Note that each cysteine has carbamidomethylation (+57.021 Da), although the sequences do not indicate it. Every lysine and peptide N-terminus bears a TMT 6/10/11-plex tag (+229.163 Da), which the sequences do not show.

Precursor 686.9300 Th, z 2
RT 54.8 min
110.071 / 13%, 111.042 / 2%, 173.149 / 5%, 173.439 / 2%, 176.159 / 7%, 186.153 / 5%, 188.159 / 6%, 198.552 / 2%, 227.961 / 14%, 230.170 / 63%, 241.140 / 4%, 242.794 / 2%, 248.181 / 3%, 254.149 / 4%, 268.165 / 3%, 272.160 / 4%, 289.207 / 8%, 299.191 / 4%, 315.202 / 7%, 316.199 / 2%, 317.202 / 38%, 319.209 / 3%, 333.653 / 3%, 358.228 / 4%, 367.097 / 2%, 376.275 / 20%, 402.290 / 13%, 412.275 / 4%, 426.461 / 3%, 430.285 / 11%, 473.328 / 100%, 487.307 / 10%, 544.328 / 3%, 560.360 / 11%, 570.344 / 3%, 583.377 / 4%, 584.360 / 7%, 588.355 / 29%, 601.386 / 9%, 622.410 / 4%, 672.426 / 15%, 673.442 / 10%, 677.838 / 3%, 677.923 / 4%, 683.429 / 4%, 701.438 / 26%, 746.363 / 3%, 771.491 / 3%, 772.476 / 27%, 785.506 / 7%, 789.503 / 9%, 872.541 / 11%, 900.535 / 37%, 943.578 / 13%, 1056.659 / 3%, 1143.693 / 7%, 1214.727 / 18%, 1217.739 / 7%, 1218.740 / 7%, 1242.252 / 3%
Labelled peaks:
376.275 y1 +K
473.328 y2 +P
601.386 y3 +Q
672.426 y4 +A
785.506 y5 +L
943.578 y7 +GT
1056.659 y8 +I
317.202 b1 +S
430.285 b2 +I
487.307 b3 +G
588.355 b4 +T
701.438 b5 +L
772.476 b6 +A
900.535 b7 +Q
583.377 y3-H2O
584.360 y3-NH3
412.275 b2-H2O
570.344 b4-H2O
683.429 b5-H2O
289.207 a1
402.290 a2
560.360 a4
673.442 a5
872.541 a7
677.923 prec-H2O 2+
254.149 internal IGT-H2O
272.160 internal IGT
230.170 cleaved tag
Candidates:
* SIGTLAQPK: 0.99
PTMs: only the fixed ones
Elemental formula: C56[13C]8H111N13[15N]2O17
Intensity explained: 75%
Backbone bonds with an ion: 8 of 8
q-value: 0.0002
Residues whose order the peaks leave open: none

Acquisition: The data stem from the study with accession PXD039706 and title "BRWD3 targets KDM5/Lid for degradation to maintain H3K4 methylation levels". In terms of species, the sample is from Drosophila melanogaster. The sample: material: embryos; time: 18-24 h after egg laying; extract: anti-HA immunoprecipitation; mixed conditions: BRWD3-HA IP and Oregon-R control IP, 3 replicates each. Enzyme: trypsin. Instrument: Orbitrap Fusion (fragmentation by HCD).